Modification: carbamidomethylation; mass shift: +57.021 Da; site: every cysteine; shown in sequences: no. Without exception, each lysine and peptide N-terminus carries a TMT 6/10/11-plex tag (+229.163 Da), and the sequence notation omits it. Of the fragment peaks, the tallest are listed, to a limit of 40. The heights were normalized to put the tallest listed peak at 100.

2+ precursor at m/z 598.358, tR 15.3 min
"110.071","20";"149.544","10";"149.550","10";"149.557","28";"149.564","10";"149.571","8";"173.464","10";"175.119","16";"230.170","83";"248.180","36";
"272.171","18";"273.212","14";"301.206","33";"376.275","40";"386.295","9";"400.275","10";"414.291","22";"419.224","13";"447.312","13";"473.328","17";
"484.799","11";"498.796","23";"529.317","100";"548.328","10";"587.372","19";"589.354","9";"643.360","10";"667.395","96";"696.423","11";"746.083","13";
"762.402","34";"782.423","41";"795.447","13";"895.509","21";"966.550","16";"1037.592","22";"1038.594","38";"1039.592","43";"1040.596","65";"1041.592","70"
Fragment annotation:
376.275,y1
447.312,y2
667.395,y4
782.423,y5
895.509,y6
301.206,b1
414.291,b2
529.317,b3
273.212,a1
386.295,a2
589.354,prec-H2O 2+
230.170,intact tag
Proposed peptide: ALDGYAK [0.99]
Elemental formula: C49[13C]8H92N10[15N]2O15 | Monoisotopic mass: 1194.7014 Da | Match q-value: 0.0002 | From protein: Serine-type peptidase-like protein (CTHT_0045610, G0S9E9) | Stretches of unproven order: G4-Y5

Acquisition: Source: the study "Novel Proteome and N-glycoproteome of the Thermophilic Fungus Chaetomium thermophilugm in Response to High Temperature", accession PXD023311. The sample under study is from Thermochaetoides thermophila. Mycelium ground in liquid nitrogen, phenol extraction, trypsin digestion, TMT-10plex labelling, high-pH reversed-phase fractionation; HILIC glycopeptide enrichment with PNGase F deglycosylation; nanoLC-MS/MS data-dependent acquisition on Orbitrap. The sample: strain: CGMCC 3.17990; material: mycelium; medium: CCM medium; time: 3 days growth; temperature: 30, 50 and 55 °C mixed in one TMT set; fraction: 3. The sample was digested using trypsin. Peptides were fragmented with HCD and the spectra were recorded on Q Exactive Plus.